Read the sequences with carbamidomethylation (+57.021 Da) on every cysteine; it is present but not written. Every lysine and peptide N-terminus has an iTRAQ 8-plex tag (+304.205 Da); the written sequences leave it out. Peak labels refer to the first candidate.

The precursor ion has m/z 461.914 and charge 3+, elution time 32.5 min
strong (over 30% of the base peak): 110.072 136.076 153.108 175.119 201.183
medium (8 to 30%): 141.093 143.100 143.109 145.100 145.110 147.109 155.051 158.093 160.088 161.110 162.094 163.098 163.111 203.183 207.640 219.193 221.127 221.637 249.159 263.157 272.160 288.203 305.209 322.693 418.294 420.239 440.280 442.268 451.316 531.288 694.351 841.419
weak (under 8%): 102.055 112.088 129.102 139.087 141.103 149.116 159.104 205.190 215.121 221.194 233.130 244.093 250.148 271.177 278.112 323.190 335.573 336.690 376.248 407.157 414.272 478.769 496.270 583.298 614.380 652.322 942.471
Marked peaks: 102.055 immonium E, 110.072 immonium H, 112.088 immonium R-NH3, 136.076 immonium Y, 158.093 y1-NH3, 175.119 y1, 221.637 b1^2, 263.157 b2-H2O^2, 271.177 y2-NH3, 272.160 b2^2, 288.203 y2, 336.690 b3-H2O^2, 407.157 int(YNE), 414.272 a1, 442.268 b1, 531.288 y4, 694.351 y5, 841.419 y6, 942.471 y7
Proposed sequence: HTFYNELR - 99%
Mods: only the fixed ones
Chemical formula: C56[13C]7H94N17[15N]O17
Observed mass: 1382.720 Da
Cleavage: one end was not made by the enzyme
Order taken from the database: N5-E6

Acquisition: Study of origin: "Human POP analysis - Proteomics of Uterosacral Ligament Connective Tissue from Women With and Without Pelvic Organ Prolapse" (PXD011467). The biological source of the sample is Homo sapiens. Sample conditions: material: uterosacral ligament connective tissue. The proteins underwent trypsin digestion. The mass spectrometer used for acquisition was Q Exactive.